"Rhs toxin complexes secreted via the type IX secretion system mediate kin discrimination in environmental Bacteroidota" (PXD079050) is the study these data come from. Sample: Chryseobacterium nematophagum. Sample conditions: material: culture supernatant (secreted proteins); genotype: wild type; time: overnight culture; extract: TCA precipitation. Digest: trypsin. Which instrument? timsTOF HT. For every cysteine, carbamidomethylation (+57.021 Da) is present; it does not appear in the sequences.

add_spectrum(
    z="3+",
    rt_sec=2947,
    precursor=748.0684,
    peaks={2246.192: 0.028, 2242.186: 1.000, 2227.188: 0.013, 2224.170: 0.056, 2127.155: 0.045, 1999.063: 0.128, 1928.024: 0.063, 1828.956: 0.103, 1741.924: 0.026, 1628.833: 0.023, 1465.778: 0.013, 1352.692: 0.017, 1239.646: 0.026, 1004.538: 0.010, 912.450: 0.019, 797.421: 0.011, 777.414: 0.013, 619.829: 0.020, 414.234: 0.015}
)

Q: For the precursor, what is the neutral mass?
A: That works out to 2241.183 Da: (m/z − 1.00728) × 3.

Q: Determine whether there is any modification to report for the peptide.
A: No, nothing to report.

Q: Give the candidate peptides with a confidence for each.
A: DKAVSIYLNPTKDAMTIFSK
Est. probability: 99%

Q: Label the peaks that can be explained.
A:
| m/z | ion |
|---|---|
| 2242.186 | parent |
| 1999.063 | y18 |
| 1828.956 | y16 |
| 1928.024 | y17 |
| 2127.155 | y19 |
| 1741.924 | y15 |
| 1628.833 | y14 |
| 619.829 | y11^2 |
| 912.450 | y8 |
| 1352.692 | y12 |
| 414.234 | b4 |
| 1465.778 | y13 |
| 777.414 | b7 |
| 797.421 | y7 |
| 1004.538 | b9 |

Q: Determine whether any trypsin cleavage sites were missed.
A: 2 found, after K2 and K12.